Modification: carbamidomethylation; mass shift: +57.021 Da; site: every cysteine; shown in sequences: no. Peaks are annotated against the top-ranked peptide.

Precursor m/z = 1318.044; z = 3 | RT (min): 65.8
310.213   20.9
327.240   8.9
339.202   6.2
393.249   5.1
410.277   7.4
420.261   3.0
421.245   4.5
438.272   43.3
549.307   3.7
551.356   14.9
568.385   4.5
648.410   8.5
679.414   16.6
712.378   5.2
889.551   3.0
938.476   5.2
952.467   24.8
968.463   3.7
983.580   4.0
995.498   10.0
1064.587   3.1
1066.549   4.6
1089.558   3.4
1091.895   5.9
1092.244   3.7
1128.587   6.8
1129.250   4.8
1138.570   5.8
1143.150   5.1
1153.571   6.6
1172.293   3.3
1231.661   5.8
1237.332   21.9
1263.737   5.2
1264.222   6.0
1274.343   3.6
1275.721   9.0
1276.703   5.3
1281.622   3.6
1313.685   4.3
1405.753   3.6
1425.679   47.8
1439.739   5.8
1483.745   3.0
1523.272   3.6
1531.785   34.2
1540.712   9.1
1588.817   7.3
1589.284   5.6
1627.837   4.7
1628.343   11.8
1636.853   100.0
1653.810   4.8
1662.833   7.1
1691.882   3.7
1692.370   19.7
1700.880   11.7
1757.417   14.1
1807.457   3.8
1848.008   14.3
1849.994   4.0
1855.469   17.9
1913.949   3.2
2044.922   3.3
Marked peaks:
mz,ion
310.213,internal PVL
339.202,b3
410.277,a4
420.261,b4-H2O
421.245,b4-NH3
438.272,b4
549.307,internal PLPSPG
551.356,b5
648.410,internal PVLQPL
679.414,b6
712.378,y5
889.551,b8
938.476,y7
995.498,y8
1066.549,y9
1153.571,y10
1237.332,y35+++
1263.737,b24++
1281.622,y11
1425.679,y13
1439.739,y27++
1523.272,y29-NH3++
1531.785,y29++
1540.712,y14
1627.837,y31-H2O++
1628.343,y31-NH3++
1636.853,y31++
1653.810,y15
1691.882,y32-H2O++
1692.370,y32-NH3++
1700.880,y32++
1757.417,y33++
1855.469,y35++
1913.949,y17
Interpretation: LQPVLQPLPSPGVGGKRDVVFLIDGSQSAGPEFQYVR at M+1
ID confidence: 90%
Modified residues: none; Formula: C180H284N48O52; Matched intensity: 73%; Bonds covered: 17 of 36; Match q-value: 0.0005; Species: Homo sapiens; Measured neutral mass: 3951.110 Da (M+1 peak); Order not fixed by the main ion series: L1-Q2, P7-L8, P9-S10, P11-V20, F21-L22, G25-S26, P31-E32, F33-R37

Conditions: Sampled organism(s): Homo sapiens. Peptides were generated by digestion with trypsin. The measurements used Q Exactive as the mass spectrometer and HCD for fragmentation.